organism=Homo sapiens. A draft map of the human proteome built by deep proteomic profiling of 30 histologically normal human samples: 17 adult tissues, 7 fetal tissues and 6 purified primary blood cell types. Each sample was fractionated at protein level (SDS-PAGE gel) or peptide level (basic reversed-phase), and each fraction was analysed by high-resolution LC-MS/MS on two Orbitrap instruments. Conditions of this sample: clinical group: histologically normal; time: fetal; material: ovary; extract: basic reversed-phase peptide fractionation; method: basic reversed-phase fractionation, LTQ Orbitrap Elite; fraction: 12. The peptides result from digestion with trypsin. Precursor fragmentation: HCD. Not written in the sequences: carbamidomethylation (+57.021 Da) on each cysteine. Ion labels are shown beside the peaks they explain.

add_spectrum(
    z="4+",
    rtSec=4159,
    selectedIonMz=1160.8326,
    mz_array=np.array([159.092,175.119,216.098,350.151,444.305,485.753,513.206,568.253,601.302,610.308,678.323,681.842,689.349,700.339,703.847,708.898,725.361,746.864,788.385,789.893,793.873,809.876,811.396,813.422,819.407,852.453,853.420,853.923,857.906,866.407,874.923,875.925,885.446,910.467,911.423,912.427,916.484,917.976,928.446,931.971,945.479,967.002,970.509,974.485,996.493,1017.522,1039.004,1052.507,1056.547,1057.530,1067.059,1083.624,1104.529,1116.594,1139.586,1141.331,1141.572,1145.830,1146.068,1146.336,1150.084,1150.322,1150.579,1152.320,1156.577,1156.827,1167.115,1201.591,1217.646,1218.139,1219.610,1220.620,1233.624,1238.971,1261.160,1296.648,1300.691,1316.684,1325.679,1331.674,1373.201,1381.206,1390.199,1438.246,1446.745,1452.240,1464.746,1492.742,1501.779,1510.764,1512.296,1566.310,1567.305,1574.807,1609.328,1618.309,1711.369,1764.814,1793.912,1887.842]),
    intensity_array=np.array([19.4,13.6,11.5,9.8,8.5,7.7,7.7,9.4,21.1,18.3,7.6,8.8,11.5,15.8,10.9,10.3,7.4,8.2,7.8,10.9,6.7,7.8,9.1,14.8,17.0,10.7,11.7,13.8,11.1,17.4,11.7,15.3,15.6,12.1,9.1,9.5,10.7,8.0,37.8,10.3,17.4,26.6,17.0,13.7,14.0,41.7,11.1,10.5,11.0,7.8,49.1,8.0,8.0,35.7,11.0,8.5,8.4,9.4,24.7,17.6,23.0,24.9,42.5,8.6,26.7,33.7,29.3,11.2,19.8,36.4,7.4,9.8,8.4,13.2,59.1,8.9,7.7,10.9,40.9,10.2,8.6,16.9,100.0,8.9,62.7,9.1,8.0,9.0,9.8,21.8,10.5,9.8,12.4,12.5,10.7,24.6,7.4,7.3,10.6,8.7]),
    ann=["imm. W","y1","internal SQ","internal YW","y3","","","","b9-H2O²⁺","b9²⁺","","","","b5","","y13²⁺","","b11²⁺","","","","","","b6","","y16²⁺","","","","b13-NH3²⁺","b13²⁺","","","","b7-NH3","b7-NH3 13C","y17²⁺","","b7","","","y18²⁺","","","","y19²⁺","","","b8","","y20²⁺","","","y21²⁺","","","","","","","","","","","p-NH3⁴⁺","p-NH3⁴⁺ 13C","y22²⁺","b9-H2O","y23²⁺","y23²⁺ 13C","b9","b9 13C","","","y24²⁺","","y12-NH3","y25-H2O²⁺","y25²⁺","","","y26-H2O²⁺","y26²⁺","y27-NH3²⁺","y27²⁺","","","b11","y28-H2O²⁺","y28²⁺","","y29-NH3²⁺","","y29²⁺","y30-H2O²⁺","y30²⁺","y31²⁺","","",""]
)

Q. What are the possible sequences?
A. [Carbamyl]-KNREELDKYWSQQIEESTTVVTTQSAEVGAAETTLTELRR
Assignment confidence: 0.99

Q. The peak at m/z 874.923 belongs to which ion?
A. The signal at m/z 874.923 is annotated b13²⁺: the first 13 residues (KNREELDKYWSQQ), charge 2+.

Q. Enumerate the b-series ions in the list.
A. b5, b6, b7, b8, b9, b11 and b13.